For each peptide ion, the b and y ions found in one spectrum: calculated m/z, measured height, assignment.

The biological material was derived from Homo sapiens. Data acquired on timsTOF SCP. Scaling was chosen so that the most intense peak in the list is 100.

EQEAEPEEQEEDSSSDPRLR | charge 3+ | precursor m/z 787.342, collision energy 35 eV
- 258.108 32 "b2"
- 387.151 47 "b3"
- 415.728 59 "y7(2+)"
- 458.188 50 "b4"
- 459.244 57 "y8(2+)"
- 541.357 65 "y4"
- 581.278 68 "y10(2+)"
- 587.231 26 "b5"
- 645.800 12 "y11(2+)"
- 709.829 43 "y12(2+)"
- 774.350 39 "y13(2+)"
- 838.872 35 "y14(2+)"
- 887.398 100 "y15(2+)"
- 917.480 88 "y8"
- 951.919 64 "y16(2+)"
- 987.438 29 "y17(2+)"
- 1051.959 31 "y18(2+)"

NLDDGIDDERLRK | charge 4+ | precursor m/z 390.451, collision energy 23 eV
- 228.134 31 "b2"
- 286.703 3 "y4(2+)"
- 343.161 35 "b3"
- 351.224 28 "y5(2+)"
- 408.738 24 "y6(2+)"
- 466.251 100 "y7(2+)"
- 515.210 22 "b5"
- 551.304 30 "y9(2+)"
- 608.818 13 "y10(2+)"
- 666.331 23 "y11(2+)"
- 1444.739 2 "y12"

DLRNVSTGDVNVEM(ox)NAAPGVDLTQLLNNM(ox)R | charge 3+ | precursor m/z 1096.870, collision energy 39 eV
- 550.240 23 "y4"
- 598.331 17 "b5"
- 635.823 95 "b12(2+)"
- 663.324 18 "y5"
- 685.363 69 "b6"
- 743.888 76 "y13(2+)"
- 773.862 67 "b14(2+)"
- 779.406 82 "y14(2+)"
- 843.432 42 "b8"
- 866.402 74 "b16(2+)"
- 901.921 100 "b17(2+)"
- 904.467 20 "y7"
- 945.464 65 "y17(2+)"
- 950.447 51 "b18(2+)"
- 1005.515 35 "y8"
- 1009.985 51 "y18(2+)"
- 1193.071 38 "b23(2+)"
- 1257.100 49 "b24(2+)"
- 1270.639 5 "b12"

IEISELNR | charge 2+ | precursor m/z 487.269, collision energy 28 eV
- 243.134 32 "b2"
- 289.162 22 "y2"
- 356.218 17 "b3"
- 402.246 37 "y3"
- 443.250 14 "b4"
- 531.289 11 "y4"
- 618.321 80 "y5"
- 685.377 26 "b6"
- 731.405 100 "y6"
- 860.447 45 "y7"

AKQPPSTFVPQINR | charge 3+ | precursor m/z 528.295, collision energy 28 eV
- 289.162 40 "y2"
- 530.305 62 "y4"
- 609.336 44 "b6"
- 627.357 100 "y5"
- 628.343 97 "y11(2+)"
- 710.383 38 "b7"
- 857.452 26 "b8"

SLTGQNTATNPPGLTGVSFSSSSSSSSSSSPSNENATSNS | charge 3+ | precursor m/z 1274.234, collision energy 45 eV
- 307.125 53 "y3"
- 408.173 85 "y4"
- 479.210 55 "y5"
- 487.251 84 "b5"
- 593.253 90 "y6"
- 601.294 67 "b6"
- 702.342 81 "b7"
- 722.295 80 "y7"
- 773.379 83 "b8"
- 836.338 33 "y8"
- 874.427 72 "b9"
- 988.469 100 "b10"
- 1020.423 84 "y10"
- 1085.522 36 "b11"
- 1107.455 41 "y11"
- 1194.487 65 "y12"
- 1239.596 47 "b13"
- 1281.519 9 "y13"
- 1542.615 29 "y16"

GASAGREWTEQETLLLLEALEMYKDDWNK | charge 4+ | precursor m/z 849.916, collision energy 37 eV
- 287.135 57 "b4"
- 458.717 79 "b9(2+)"
- 550.247 75 "y8(2+)"
- 587.268 43 "b11(2+)"
- 614.769 100 "y9(2+)"
- 629.300 62 "b7"
- 758.855 91 "b14(2+)"
- 805.384 46 "y6"
- 815.379 46 "b8"
- 815.397 38 "b15(2+)"
- 827.893 74 "y13(2+)"
- 940.977 43 "y15(2+)"
- 968.447 28 "y7"
- 1045.470 62 "b10"
- 1099.488 30 "y8"
- 1112.564 65 "y18(2+)"
- 1173.528 50 "b11"
- 1176.593 41 "y19(2+)"
- 1516.703 43 "b14"

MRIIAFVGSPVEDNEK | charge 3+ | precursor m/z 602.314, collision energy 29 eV
- 367.172 70 "y6(2+)"
- 390.198 54 "y3"
- 415.698 100 "y7(2+)"
- 444.760 74 "b8(2+)"
- 488.276 63 "b9(2+)"
- 505.225 57 "y4"
- 585.354 67 "b5"
- 634.268 54 "y5"
- 708.371 87 "b13(2+)"
- 732.423 52 "b6"
- 733.336 92 "y6"
- 830.389 63 "y7"
- 831.491 25 "b7"
- 888.512 49 "b8"
- 917.421 39 "y8"
- 974.443 31 "y9"
- 975.544 43 "b9"
- 1073.511 30 "y10"

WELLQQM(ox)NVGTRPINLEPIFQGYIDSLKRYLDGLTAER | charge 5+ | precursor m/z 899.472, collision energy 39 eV
- 304.162 100 "y2"
- 316.129 69 "b2"
- 429.213 56 "b3"
- 646.352 63 "y6"
- 798.414 35 "b6"
- 875.478 65 "y15(2+)"
- 898.959 64 "b15(2+)"
- 1020.023 49 "b17(2+)"
- 1049.550 85 "y18(2+)"
- 1158.561 31 "b9"
- 1228.153 39 "y21(2+)"

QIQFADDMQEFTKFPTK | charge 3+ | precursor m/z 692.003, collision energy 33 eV
- 345.213 35 "y3"
- 370.208 54 "b3"
- 620.377 45 "y5"
- 628.821 81 "y10(2+)"
- 686.334 88 "y11(2+)"
- 721.424 37 "y6"
- 779.366 100 "y13(2+)"
- 818.368 26 "b7"
- 852.901 42 "y14(2+)"
- 868.493 41 "y7"
- 916.930 54 "y15(2+)"
- 964.448 6 "b16(2+)"
- 973.472 54 "y16(2+)"
- 997.535 31 "y8"

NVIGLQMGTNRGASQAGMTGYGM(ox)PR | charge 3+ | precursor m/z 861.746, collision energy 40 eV
- 214.119 39 "b2"
- 272.172 81 "y2"
- 327.203 100 "b3"
- 384.224 77 "b4"
- 476.229 55 "y4"
- 592.763 95 "y11(2+)"
- 625.367 21 "b6"
- 639.292 67 "y5"
- 696.313 34 "y6"
- 700.359 48 "b14(2+)"
- 756.407 76 "b7"
- 797.361 59 "y7"
- 914.415 43 "y18(2+)"
- 944.462 29 "b19(2+)"
- 979.935 35 "y19(2+)"
- 985.423 46 "y9"
- 1043.964 54 "y20(2+)"
- 1100.506 48 "y21(2+)"
- 1129.017 34 "y22(2+)"
- 1185.559 61 "y23(2+)"
- 1205.059 67 "b24(2+)"

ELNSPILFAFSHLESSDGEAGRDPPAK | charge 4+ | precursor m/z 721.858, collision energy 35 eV
- 243.134 30 "b2"
- 315.203 44 "y3"
- 357.177 26 "b3"
- 412.255 100 "y4"
- 444.209 44 "b4"
- 499.257 66 "y10(2+)"
- 541.262 39 "b5"
- 708.323 68 "y14(2+)"
- 740.405 30 "y7"
- 811.442 29 "y8"
- 833.395 21 "y16(2+)"
- 843.430 74 "b15(2+)"
- 876.911 31 "y17(2+)"
- 940.485 21 "y9"
- 950.445 49 "y18(2+)"
- 985.964 42 "y19(2+)"
- 997.506 37 "y10"
- 1059.498 35 "y20(2+)"
- 1112.533 46 "y11"
- 1116.040 72 "y21(2+)"
- 1132.604 30 "b10"
- 1286.597 28 "y13"